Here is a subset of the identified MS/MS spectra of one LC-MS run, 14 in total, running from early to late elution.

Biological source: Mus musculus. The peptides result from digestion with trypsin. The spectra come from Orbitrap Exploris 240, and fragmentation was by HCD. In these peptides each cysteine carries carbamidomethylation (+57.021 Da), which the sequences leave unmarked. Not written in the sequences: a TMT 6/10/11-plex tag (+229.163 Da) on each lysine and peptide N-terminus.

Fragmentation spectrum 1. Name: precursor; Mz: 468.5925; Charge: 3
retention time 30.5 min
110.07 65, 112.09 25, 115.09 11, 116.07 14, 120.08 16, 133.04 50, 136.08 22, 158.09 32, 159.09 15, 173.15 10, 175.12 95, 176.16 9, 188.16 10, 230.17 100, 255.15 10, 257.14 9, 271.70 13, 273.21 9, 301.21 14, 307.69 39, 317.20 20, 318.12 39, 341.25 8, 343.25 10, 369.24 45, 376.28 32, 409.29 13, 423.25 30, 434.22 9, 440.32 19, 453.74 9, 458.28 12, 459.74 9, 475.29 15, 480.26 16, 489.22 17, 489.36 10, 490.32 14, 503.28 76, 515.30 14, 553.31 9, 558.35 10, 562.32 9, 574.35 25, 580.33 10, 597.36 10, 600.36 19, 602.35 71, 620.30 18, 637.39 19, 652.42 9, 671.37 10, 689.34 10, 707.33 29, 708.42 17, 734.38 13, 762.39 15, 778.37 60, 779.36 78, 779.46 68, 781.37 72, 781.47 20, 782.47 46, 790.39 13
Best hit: RLDTSLGCPR, 90%
Peak labels: 112.09 R-NH3 immonium; 133.04 C(cam) immonium; 158.09 y1-NH3; 175.12 y1; 230.17 whole tag; 255.15 y2-NH3; 307.69 b3²⁺; 458.28 b6²⁺; 489.22 y4; 597.36 b3-NH3; 689.34 y6; 790.39 y7

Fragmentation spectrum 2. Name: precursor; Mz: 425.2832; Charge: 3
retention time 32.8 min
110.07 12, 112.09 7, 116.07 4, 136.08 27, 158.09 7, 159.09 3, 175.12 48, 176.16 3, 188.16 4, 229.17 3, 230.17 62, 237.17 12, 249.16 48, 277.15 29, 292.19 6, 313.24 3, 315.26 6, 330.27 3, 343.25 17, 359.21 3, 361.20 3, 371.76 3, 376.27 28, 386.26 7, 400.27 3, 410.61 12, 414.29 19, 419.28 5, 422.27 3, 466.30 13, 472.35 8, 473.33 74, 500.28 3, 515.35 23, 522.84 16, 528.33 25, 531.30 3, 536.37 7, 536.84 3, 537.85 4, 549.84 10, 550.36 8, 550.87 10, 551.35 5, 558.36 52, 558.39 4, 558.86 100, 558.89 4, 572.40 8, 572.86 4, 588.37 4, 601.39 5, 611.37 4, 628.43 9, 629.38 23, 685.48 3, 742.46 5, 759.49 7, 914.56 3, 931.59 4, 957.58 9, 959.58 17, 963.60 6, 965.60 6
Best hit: LANTLKR, 99%
Peak labels: 112.09 R-NH3 immonium; 158.09 y1-NH3; 175.12 y1; 230.17 whole tag; 315.26 a1; 343.25 b1; 414.29 b2; 419.28 precursor-H2O³⁺; 422.27 y5-NH3²⁺; 466.30 y6²⁺; 515.35 y2-NH3; 528.33 b3; 550.36 b6²⁺; 550.87 b6²⁺ isotope; 572.40 internal-TLK; 601.39 a4; 611.37 b4-H2O; 628.43 y3-NH3; 629.38 b4; 742.46 b5; 914.56 y6-NH3; 931.59 y6

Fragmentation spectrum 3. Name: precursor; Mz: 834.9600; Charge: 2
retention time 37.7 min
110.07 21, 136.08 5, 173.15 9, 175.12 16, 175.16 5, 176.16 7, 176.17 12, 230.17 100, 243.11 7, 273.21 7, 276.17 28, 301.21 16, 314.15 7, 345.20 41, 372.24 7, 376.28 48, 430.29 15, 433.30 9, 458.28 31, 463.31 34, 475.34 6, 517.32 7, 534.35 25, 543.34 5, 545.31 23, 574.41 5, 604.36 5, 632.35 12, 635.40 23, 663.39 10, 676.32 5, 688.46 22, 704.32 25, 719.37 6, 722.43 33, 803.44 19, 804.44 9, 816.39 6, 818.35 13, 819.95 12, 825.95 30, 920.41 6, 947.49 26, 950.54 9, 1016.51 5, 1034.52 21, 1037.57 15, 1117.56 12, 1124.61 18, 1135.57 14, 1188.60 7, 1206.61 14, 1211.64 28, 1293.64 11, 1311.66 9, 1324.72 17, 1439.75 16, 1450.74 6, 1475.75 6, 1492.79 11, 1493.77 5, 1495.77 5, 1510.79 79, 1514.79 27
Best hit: DLSSSDLSTASK, 99%
Peak labels: 230.17 whole tag; 345.20 b1; 376.28 y1; 430.29 a2; 458.28 b2; 463.31 y2; 517.32 a3; 534.35 y3; 545.31 b3; 604.36 a4; 632.35 b4; 635.40 y4; 719.37 b5; 722.43 y5; 816.39 b6-H2O; 825.95 precursor-H2O²⁺; 947.49 b7; 950.54 y7; 1016.51 b8-H2O; 1034.52 b8; 1037.57 y8; 1117.56 b9-H2O; 1124.61 y9; 1135.57 b9; 1188.60 b10-H2O; 1206.61 b10; 1211.64 y10; 1293.64 b11; 1324.72 y11

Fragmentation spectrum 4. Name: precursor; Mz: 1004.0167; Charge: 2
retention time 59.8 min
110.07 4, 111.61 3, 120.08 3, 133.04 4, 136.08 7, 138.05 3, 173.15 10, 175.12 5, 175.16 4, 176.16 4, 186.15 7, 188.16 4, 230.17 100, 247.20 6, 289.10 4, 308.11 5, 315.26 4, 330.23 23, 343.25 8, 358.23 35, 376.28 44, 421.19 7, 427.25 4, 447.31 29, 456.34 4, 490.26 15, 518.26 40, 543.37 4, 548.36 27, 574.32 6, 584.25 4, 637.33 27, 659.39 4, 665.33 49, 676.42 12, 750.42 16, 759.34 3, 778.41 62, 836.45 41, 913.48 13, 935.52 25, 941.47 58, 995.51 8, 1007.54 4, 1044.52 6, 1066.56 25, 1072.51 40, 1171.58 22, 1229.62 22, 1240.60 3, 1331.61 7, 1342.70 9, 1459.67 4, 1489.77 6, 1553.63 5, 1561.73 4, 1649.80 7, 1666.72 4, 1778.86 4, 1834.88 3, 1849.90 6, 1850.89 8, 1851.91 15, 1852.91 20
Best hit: QCFLYMVCQTAK, 99%
Peak labels: 120.08 F immonium; 133.04 C(cam) immonium; 136.08 Y immonium; 230.17 whole tag; 289.10 internal-CQ; 308.11 internal-CF; 330.23 a1; 358.23 b1; 376.28 y1; 421.19 internal-CFL; 447.31 y2; 490.26 a2; 518.26 b2; 548.36 y3; 584.25 internal-CFLY; 637.33 a3; 659.39 y4-NH3; 665.33 b3; 676.42 y4; 750.42 a4; 778.41 b4; 836.45 y5; 913.48 a5; 935.52 y6; 941.47 b5; 995.51 precursor-NH3²⁺; 1044.52 a6; 1066.56 y7; 1072.51 b6; 1171.58 b7; 1229.62 y8; 1331.61 b8; 1342.70 y9; 1459.67 b9; 1489.77 y10; 1649.80 y11
Looks chimeric with: LISWYDNEYGYSNR (2+, m/z 1004.98): 175.12 y1; 456.34 b2; 543.37 b3; 759.34 y6; 1007.54 b6; 1553.63 y12; 1666.72 y13

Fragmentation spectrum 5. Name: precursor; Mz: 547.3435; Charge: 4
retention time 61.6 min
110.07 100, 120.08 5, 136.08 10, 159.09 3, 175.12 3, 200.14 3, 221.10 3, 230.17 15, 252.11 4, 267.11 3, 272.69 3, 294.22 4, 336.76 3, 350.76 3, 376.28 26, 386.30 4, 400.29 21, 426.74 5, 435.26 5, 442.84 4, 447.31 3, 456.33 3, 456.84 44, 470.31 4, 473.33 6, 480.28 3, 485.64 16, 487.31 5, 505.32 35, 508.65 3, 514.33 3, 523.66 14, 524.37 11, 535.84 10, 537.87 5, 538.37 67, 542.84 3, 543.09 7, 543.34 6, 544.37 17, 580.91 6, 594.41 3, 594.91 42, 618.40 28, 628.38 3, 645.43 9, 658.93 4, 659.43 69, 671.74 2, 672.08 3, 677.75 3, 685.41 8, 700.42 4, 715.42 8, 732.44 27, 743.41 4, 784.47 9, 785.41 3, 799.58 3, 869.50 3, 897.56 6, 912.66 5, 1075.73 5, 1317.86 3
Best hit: KLVLYLEHNLEK, 99%
Peak labels: 110.07 H immonium; 136.08 Y immonium; 230.17 whole tag; 252.11 internal-HN; 267.11 internal-EH; 294.22 b1²⁺; 350.76 b2²⁺; 376.28 y1; 400.29 b3²⁺; 426.74 y5-NH3²⁺; 435.26 y5²⁺; 456.84 b4²⁺; 485.64 b8³⁺; 487.31 y2-H2O; 505.32 y2; 523.66 b9³⁺; 538.37 b5²⁺; 542.84 precursor-H2O⁴⁺; 543.09 precursor-NH3⁴⁺; 543.34 precursor-NH3⁴⁺ isotope; 594.91 b6²⁺; 618.40 y3; 659.43 b7²⁺; 715.42 y4-NH3; 732.44 y4; 799.58 b3; 869.50 y5; 912.66 b4; 1075.73 b5; 1317.86 b7
Looks chimeric with: IENVVLVVPAK (3+, m/z 547.02): 447.31 y2; 544.37 y3; 685.41 b4; 784.47 b5; 897.56 b6

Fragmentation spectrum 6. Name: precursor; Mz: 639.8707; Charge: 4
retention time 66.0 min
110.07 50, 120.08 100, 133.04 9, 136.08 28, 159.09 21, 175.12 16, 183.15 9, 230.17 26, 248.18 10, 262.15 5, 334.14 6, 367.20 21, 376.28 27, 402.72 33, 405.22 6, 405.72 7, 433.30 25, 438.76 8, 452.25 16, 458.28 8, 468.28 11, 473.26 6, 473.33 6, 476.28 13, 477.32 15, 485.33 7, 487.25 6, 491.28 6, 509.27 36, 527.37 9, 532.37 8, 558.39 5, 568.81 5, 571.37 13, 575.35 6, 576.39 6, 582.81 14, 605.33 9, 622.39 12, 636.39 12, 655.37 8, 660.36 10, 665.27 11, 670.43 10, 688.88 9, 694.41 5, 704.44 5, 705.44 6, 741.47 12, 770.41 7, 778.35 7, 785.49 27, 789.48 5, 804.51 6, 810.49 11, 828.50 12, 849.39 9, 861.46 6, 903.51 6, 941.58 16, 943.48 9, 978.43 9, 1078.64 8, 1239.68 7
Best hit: EVPIGSWQLHYVTLQVTK, 90%
Peak labels: 110.07 H immonium; 136.08 Y immonium; 159.09 W immonium; 230.17 whole tag; 376.28 y1; 458.28 b2; 477.32 y2; 576.39 y3; 688.88 b10²⁺; 770.41 b11²⁺; 861.46 b13-H2O²⁺; 1239.68 b9

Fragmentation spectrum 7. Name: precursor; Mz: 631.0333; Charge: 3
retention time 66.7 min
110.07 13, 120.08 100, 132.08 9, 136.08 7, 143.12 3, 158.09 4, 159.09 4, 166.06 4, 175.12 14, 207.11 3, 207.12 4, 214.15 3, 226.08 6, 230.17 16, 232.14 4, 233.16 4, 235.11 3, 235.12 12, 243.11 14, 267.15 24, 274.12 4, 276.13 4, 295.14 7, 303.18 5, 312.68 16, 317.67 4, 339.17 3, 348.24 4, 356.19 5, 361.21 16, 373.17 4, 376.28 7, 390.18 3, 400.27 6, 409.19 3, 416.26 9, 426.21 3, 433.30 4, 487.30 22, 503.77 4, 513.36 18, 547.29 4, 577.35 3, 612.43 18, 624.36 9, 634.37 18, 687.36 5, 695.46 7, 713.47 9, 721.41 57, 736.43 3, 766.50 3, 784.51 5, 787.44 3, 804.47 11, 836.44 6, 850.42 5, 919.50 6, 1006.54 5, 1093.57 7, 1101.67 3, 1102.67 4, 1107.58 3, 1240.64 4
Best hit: VALVTASTDGIGFAIAR, 99%
Peak labels: 120.08 F immonium; 158.09 y1-NH3; 175.12 y1; 230.17 whole tag; 276.13 internal-GFA; 400.27 b2; 513.36 b3; 577.35 y5; 612.43 b4; 634.37 y6; 695.46 b5-H2O; 713.47 b5; 766.50 b6-H2O; 784.51 b6; 787.44 y8-NH3; 804.47 y8; 919.50 y9; 1107.58 y11

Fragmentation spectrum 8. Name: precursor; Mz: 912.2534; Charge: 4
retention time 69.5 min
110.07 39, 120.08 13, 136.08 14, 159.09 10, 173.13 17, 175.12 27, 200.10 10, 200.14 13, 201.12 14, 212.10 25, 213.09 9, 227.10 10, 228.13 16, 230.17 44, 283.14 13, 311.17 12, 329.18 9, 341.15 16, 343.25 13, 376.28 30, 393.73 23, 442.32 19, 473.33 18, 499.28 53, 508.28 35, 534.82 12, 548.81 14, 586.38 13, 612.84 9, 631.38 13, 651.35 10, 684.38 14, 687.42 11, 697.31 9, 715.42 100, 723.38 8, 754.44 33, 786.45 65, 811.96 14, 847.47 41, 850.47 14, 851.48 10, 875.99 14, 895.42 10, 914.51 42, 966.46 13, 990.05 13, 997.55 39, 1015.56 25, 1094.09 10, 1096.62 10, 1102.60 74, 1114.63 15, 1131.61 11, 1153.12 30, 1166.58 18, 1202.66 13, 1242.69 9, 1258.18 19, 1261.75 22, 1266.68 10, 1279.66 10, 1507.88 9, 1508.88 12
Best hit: IVSGEAQTVQVTPENLQDFVGKPVFTVER, 99%
Peak labels: 120.08 F immonium; 173.13 internal-TV-CO; 175.12 y1; 200.10 internal-AQ; 200.14 internal-VQ-CO; 201.12 internal-TV; 227.10 internal-PE; 228.13 internal-VQ; 230.17 whole tag; 311.17 internal-QTV-H2O; 329.18 internal-QTV; 341.15 internal-PEN; 343.25 b1; 442.32 b2; 586.38 b4; 631.38 y9²⁺; 651.35 y5; 687.42 a5; 697.31 internal-PENLQD; 715.42 b5; 754.44 y11²⁺; 786.45 b6; 811.96 y12²⁺; 847.47 y7; 875.99 y13²⁺; 914.51 b7; 997.55 b8-H2O; 1015.56 b8; 1094.09 y17-NH3²⁺; 1096.62 b9-H2O; 1102.60 y17²⁺; 1114.63 b9; 1153.12 y18²⁺; 1202.66 y19²⁺; 1242.69 b10; 1258.18 y20-NH3²⁺; 1261.75 y9; 1266.68 y20²⁺; 1507.88 y11; 1508.88 y11 isotope

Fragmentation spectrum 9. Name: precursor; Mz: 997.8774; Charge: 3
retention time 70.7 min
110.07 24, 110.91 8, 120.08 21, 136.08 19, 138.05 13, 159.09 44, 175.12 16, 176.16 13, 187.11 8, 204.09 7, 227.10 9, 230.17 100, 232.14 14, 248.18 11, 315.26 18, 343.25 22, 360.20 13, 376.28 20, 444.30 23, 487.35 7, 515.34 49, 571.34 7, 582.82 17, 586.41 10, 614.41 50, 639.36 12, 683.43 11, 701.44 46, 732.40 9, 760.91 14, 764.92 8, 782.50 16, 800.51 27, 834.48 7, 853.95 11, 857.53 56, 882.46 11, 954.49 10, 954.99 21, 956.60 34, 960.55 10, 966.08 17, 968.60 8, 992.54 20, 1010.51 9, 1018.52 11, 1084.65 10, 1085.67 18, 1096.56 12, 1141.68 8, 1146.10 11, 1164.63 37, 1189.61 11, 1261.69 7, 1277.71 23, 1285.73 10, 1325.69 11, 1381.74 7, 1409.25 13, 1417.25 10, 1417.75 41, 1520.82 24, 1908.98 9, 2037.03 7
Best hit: LTAVSVGVQGSGWGWLGFNKEQGR, 99%
Peak labels: 120.08 F immonium; 159.09 W immonium; 175.12 y1; 187.11 internal-VS; 230.17 whole tag; 232.14 y2; 315.26 a1; 343.25 b1; 360.20 y3; 444.30 b2; 487.35 a3; 515.34 b3; 582.82 y8²⁺; 586.41 a4; 614.41 b4; 639.36 y9²⁺; 683.43 b5-H2O; 701.44 b5; 732.40 y10²⁺; 760.91 y11²⁺; 782.50 b6-H2O; 800.51 b6; 853.95 y12²⁺; 857.53 b7; 882.46 y13²⁺; 954.49 y15²⁺; 954.99 y15²⁺ isotope; 956.60 b8; 960.55 y6; 1018.52 y16²⁺; 1084.65 b9; 1096.56 y18²⁺; 1141.68 b10; 1146.10 y19²⁺; 1164.63 y8; 1189.61 y20²⁺; 1277.71 y9; 1285.73 b12; 1409.25 b23²⁺; 1520.82 y11

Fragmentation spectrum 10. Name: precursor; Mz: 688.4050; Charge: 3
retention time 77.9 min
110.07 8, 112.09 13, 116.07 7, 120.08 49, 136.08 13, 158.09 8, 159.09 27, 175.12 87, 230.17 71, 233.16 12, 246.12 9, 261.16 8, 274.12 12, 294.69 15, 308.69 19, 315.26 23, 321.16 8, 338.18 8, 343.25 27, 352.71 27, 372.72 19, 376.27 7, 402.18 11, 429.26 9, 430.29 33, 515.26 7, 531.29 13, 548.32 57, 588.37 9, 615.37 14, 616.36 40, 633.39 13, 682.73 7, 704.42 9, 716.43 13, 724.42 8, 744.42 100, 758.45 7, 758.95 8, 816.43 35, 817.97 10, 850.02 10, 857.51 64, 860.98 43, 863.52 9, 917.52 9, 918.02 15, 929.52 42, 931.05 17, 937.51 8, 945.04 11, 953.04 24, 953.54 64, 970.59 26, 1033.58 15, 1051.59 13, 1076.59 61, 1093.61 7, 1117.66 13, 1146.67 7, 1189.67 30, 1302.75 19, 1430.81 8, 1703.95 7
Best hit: ISWQLLFLERPLYR, 99%
Peak labels: 112.09 R-NH3 immonium; 120.08 F immonium; 136.08 Y immonium; 158.09 y1-NH3; 159.09 W immonium; 175.12 y1; 230.17 whole tag; 233.16 internal-LF-CO; 246.12 internal-SW-CO; 261.16 internal-LF; 274.12 internal-SW; 315.26 a1; 321.16 y2-NH3; 338.18 y2; 343.25 b1; 352.71 y5²⁺; 402.18 internal-SWQ; 430.29 b2; 515.26 internal-SWQL; 531.29 y4-NH3; 548.32 y4; 588.37 a3; 616.36 b3; 682.73 precursor-NH3³⁺; 704.42 y5; 716.43 a4; 724.42 y11²⁺; 744.42 b4; 758.45 b10²⁺; 758.95 b10²⁺ isotope; 816.43 y6-NH3; 857.51 b5; 860.98 y13²⁺; 863.52 b12²⁺; 929.52 y7-NH3; 945.04 b13²⁺; 970.59 b6; 1076.59 y8-NH3; 1093.61 y8; 1117.66 b7; 1189.67 y9-NH3; 1302.75 y10-NH3; 1430.81 y11-NH3

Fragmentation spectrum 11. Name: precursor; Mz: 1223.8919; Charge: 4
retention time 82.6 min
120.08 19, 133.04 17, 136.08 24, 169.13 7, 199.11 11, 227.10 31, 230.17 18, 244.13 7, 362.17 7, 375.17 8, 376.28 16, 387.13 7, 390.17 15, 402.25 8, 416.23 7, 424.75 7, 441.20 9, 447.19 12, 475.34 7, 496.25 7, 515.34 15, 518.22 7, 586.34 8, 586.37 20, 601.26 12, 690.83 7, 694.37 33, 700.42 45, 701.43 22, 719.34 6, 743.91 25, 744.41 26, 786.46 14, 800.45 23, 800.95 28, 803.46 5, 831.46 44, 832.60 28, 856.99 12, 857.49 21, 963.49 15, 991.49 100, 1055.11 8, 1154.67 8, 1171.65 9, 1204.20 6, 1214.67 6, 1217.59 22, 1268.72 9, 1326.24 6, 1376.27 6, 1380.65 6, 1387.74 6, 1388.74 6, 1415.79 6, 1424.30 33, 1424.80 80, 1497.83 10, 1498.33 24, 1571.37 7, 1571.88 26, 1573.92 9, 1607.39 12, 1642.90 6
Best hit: ATIANMCPEYGATAAFFPVDEVSIAYLLQTGREEDKVK, 90%
Peak labels: 120.08 F immonium; 133.04 C(cam) immonium; 136.08 Y immonium; 199.11 internal-PE-CO; 227.10 internal-PE; 230.17 whole tag; 244.13 internal-ATA; 376.28 y1; 387.13 internal-CPE; 390.17 internal-PEY; 402.25 b2; 441.20 internal-PVDE; 447.19 internal-PEYG; 475.34 y2; 515.34 b3; 518.22 internal-PEYGA; 586.37 b4; 700.42 b5; 803.46 a6; 831.46 b6; 832.60 y3; 963.49 a7; 991.49 b7; 1154.67 y16²⁺; 1204.20 y17²⁺; 1217.59 b9; 1268.72 y18²⁺; 1326.24 y19²⁺; 1380.65 b10; 1415.79 y21-NH3²⁺; 1424.30 y21²⁺; 1424.80 y21²⁺ isotope; 1497.83 y22²⁺; 1498.33 y22²⁺ isotope; 1571.37 y23²⁺

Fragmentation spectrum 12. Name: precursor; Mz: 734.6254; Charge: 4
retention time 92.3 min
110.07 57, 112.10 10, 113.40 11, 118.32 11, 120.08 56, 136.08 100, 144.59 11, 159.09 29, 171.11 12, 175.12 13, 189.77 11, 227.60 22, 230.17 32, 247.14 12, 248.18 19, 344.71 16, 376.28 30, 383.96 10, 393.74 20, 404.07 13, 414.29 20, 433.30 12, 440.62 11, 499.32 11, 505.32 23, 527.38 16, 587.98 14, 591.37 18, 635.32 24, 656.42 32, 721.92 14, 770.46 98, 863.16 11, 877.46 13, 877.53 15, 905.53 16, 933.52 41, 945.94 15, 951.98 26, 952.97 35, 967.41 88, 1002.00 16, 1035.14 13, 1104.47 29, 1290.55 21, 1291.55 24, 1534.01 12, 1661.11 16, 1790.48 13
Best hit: AILENYISALNTLWHPECFVCR, 90%
Peak labels: 110.07 H immonium; 120.08 F immonium; 136.08 Y immonium; 159.09 W immonium; 175.12 y1; 230.17 whole tag; 247.14 internal-FV; 414.29 b2; 527.38 b3; 656.42 b4; 770.46 b5; 905.53 a6; 933.52 b6; 967.41 y7; 1104.47 y8; 1290.55 y9; 1291.55 y9 isotope

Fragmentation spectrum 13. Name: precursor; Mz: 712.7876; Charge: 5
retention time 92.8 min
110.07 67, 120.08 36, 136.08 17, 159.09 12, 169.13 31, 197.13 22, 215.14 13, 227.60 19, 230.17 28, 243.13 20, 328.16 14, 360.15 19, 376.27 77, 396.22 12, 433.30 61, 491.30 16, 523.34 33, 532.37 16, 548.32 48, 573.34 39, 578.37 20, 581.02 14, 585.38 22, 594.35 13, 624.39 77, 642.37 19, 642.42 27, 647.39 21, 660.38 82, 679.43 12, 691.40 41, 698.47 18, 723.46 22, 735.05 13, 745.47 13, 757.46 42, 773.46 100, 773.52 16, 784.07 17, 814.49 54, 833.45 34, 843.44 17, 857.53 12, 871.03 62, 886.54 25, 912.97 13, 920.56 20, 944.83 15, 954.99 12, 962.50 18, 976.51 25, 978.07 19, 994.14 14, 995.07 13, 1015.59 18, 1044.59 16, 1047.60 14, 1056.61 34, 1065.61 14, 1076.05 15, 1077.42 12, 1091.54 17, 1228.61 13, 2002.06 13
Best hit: TIESILEPVAQQISHLVIMHEEGEVDGK, 99%
Peak labels: 110.07 H immonium; 230.17 whole tag; 328.16 internal-AQQ; 376.27 y1; 396.22 internal-PVAQ; 433.30 y2; 548.32 y3; 573.34 b3; 642.37 b4-H2O; 647.39 y4; 660.38 b4; 745.47 a5; 773.46 b5; 833.45 y6; 886.54 b6; 954.99 y15²⁺; 962.50 y7; 995.07 b16²⁺; 1015.59 b7; 1044.59 b17²⁺; 1091.54 y8; 1228.61 y9

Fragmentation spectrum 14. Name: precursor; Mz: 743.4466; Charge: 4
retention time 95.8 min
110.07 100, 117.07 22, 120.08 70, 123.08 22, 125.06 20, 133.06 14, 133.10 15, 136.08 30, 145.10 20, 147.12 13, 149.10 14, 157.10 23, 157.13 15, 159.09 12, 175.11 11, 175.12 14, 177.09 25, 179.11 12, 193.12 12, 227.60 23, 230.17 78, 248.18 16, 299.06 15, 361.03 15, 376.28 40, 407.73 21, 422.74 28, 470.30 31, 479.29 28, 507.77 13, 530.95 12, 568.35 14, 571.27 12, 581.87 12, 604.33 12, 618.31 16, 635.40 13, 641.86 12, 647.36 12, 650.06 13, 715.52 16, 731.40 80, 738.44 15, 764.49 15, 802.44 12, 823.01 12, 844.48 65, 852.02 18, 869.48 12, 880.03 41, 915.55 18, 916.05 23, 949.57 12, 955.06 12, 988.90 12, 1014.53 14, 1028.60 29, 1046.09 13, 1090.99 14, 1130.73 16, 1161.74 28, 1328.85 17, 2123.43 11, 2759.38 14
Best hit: MADAIILAIAGGQELLAQTQKK, 90%
Peak labels: 230.17 whole tag; 376.28 y1; 618.31 b4; 731.40 b5; 823.01 y10²⁺; 844.48 b6; 880.03 y12²⁺; 915.55 y13²⁺; 916.05 y13²⁺ isotope; 1028.60 b8; 1161.74 y6